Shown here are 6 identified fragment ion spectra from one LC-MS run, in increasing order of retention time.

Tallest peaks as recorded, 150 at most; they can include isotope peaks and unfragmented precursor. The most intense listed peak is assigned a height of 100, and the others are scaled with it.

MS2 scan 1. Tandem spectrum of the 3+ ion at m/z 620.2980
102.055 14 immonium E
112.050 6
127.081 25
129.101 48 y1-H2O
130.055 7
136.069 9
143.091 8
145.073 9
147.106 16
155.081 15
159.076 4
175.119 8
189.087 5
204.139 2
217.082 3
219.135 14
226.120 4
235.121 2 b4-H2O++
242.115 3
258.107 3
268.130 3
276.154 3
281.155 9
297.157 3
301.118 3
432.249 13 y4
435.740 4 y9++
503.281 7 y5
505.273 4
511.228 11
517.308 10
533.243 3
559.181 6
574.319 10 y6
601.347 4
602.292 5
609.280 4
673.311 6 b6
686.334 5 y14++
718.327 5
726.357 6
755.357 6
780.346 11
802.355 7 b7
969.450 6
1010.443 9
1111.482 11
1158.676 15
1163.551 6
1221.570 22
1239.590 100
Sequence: KQTEGEEEGPAQAAPSTK picked at isotope +1, strong, 90%

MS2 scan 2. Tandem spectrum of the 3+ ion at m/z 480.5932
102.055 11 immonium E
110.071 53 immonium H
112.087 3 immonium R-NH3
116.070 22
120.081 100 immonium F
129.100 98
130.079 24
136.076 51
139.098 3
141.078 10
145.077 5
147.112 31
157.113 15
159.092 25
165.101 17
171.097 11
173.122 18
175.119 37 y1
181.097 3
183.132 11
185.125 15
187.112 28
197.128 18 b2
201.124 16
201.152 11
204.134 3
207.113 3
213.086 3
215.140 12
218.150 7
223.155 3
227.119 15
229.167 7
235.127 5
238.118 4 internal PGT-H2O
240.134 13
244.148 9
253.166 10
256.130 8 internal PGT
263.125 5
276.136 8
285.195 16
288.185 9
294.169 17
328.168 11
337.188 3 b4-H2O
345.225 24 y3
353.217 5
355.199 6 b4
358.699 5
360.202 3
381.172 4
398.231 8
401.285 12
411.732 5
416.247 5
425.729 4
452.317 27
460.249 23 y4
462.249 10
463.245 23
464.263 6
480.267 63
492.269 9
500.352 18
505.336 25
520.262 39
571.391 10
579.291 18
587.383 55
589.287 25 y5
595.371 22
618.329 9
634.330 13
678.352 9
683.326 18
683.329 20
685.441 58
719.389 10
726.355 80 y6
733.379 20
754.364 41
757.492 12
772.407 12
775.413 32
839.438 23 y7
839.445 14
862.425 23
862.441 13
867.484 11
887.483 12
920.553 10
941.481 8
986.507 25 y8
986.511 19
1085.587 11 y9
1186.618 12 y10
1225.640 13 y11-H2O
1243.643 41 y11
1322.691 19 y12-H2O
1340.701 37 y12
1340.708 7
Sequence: VPGTVFIHEN(+0.98)GIR, very strong, 99%

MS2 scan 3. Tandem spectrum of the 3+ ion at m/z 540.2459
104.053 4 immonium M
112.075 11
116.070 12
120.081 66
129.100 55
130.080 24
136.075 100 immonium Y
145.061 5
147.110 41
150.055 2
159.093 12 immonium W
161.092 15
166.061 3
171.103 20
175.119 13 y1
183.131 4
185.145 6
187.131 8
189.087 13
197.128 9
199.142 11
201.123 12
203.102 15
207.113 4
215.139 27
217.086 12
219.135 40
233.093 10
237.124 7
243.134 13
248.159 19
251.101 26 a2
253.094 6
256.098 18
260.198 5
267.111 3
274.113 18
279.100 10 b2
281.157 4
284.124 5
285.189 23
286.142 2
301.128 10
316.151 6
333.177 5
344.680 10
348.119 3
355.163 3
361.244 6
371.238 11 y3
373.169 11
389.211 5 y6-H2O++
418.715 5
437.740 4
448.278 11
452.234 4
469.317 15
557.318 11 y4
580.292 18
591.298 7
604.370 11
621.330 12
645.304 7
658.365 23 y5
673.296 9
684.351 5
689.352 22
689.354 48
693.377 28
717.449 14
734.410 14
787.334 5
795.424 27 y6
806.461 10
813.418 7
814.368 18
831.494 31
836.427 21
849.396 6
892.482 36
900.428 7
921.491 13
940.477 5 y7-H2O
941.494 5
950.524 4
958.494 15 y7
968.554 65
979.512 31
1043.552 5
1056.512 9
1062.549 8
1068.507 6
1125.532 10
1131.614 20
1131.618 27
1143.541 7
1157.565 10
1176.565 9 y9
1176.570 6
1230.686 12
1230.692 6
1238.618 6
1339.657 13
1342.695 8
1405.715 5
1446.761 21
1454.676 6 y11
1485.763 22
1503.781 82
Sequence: YDYSMYHTWPVR picked at isotope +1, very strong, 98%

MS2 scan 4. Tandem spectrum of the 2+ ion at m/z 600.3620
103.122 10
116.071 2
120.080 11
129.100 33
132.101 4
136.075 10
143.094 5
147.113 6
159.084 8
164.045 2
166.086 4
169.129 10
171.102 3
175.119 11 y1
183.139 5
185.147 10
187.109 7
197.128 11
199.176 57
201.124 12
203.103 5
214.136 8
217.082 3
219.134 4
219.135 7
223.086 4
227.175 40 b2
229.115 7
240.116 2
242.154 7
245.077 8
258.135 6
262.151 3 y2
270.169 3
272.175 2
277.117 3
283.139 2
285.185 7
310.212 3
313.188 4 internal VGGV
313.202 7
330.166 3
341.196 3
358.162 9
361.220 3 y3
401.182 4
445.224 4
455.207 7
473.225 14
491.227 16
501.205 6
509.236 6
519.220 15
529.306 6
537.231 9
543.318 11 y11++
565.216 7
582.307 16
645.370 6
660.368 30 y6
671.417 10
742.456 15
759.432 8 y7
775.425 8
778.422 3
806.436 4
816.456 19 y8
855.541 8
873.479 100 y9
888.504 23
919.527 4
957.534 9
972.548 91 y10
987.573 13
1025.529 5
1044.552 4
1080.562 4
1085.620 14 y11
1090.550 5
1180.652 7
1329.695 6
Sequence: ILVGGVGELVSR picked at isotope +1, very strong, 99%

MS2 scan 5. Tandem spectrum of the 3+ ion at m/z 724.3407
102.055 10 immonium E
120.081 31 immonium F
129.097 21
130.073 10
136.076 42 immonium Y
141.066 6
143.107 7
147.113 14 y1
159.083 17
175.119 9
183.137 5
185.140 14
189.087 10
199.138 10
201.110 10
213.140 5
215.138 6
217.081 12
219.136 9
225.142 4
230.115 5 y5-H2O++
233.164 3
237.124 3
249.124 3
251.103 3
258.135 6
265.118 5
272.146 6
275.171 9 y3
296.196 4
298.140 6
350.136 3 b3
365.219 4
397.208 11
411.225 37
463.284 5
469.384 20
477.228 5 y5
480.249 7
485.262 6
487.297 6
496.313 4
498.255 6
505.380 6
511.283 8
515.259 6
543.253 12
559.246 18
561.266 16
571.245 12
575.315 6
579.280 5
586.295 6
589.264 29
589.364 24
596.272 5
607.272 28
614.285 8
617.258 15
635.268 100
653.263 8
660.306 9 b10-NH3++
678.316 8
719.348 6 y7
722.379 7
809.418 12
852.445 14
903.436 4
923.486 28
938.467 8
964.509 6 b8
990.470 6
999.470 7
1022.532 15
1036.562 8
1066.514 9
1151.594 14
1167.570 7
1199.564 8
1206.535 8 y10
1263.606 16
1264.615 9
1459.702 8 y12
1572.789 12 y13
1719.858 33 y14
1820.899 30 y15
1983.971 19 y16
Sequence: GEYTFLRPWWDEISDGAK picked at isotope +1, strong, 90%

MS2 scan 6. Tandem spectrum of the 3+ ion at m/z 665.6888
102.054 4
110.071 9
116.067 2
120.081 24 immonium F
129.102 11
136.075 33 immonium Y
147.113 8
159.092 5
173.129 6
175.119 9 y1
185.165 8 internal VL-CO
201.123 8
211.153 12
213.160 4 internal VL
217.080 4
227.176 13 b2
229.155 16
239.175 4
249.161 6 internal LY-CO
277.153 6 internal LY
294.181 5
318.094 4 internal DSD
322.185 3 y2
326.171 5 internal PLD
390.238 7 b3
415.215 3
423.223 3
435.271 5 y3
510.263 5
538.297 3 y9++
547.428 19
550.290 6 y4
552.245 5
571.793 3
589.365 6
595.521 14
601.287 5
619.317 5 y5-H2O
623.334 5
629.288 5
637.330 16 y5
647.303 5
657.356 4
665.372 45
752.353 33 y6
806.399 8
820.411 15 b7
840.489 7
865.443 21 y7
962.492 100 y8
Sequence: ILYLDSDVLPLDSDIFR picked at isotope +1, very strong, 99%

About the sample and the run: Cleaved with trypsin.